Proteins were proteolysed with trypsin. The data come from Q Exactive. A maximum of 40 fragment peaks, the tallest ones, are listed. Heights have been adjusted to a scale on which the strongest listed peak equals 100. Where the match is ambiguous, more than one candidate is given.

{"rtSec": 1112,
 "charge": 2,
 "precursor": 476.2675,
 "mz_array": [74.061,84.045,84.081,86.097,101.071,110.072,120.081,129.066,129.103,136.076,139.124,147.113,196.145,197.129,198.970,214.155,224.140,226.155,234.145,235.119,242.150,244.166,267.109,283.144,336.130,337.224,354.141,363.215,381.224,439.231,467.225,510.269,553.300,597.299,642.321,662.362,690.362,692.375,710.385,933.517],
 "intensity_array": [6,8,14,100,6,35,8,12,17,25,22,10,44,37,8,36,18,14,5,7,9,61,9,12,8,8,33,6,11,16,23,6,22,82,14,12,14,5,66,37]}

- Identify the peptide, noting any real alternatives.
  1. QIISEHPK: very strong

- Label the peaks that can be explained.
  {"imm(L/I)": 86.097, "y5": 597.299, "y6": 710.385, "y2": 244.166, "a2": 214.155, "imm(H)": 110.072, "int(SEH)": 354.141, "int(ISEH)": 467.225, "b5-H2O": 553.300, "b2-H2O": 224.140, "y1-H2O": 129.103, "y2-H2O": 226.155, "b6-H2O": 690.362, "imm(K-NH3)": 84.081, "y3": 381.224, "y1": 147.113, "int(EH)": 267.109, "b2": 242.150, "b3-H2O": 337.224, "int(SEH-H2O)": 336.130, "imm(E-H2O)": 84.045, "int(HP)": 235.119, "a1": 101.071, "y4": 510.269, "y3-H2O": 363.215, "y6-H2O": 692.375}

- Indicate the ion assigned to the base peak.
  For m/z 86.097, the assignment is imm(L/I): the immonium ion of leucine or isoleucine.

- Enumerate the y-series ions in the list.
  y1, y2, y3, y4, y5 and y6.

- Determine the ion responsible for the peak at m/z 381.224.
  m/z 381.224 = y3; the last 3 residues (HPK), charge 1+.

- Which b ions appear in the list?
  b2.